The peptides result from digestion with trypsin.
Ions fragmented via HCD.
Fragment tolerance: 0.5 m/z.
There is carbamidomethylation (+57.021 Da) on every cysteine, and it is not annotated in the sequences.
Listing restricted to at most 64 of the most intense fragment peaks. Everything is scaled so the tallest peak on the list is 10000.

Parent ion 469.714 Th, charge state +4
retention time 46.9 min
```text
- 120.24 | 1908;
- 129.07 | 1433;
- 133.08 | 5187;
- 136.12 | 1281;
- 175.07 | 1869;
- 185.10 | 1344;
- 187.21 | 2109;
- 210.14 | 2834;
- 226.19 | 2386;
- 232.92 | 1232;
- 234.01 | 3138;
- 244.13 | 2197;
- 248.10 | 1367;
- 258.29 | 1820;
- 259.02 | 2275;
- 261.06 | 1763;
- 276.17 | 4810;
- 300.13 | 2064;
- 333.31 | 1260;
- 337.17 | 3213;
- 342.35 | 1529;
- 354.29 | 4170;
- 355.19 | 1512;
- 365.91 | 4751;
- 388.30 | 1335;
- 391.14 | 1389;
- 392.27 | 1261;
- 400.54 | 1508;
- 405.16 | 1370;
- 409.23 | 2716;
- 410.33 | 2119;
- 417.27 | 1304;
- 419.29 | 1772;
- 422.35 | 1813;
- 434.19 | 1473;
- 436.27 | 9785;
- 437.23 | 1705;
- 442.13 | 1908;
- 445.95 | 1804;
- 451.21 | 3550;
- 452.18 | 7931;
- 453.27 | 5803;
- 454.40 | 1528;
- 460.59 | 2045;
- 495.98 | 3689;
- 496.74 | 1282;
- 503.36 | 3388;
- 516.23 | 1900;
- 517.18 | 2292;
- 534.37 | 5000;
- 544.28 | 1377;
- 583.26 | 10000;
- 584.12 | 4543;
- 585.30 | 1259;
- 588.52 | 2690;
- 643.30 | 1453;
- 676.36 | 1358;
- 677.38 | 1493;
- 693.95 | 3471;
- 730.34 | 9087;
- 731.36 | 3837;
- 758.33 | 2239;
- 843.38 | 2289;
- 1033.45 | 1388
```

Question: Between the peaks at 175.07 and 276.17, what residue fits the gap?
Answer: The separation is 101.10, consistent with threonine (T) at residue mass 101.05.

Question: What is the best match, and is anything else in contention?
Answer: DCDVYRSHLFFCTR 99%

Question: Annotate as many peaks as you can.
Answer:
* 175.07 = y(1)+
* 276.17 = y(2)+
* 436.27 = y(3)+
* 583.26 = y(4)+
* 730.34 = y(5)+
* 365.91 = y(5)++
* 843.38 = y(6)+
* 422.35 = y(6)++
* 693.95 = y(10)++
* 495.98 = y(11)+++
* 391.14 = b(3)+
* 405.16 = b(6)++
* 1033.45 = b(8)+
* 517.18 = b(8)++
* 248.10 = a(2)+
* 136.12 = immonium Y
* 437.23 = y(3)+ isotope
* 584.12 = y(4)+ isotope
* 731.36 = y(5)+ isotope

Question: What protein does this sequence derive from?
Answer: Sperm-associated acrosin inhibitor (P26461), residues 37 to 50; number of other genes with the same peptide: 23.

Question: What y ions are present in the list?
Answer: y1, y2, y3, y4, y5, y6, y10 and y11.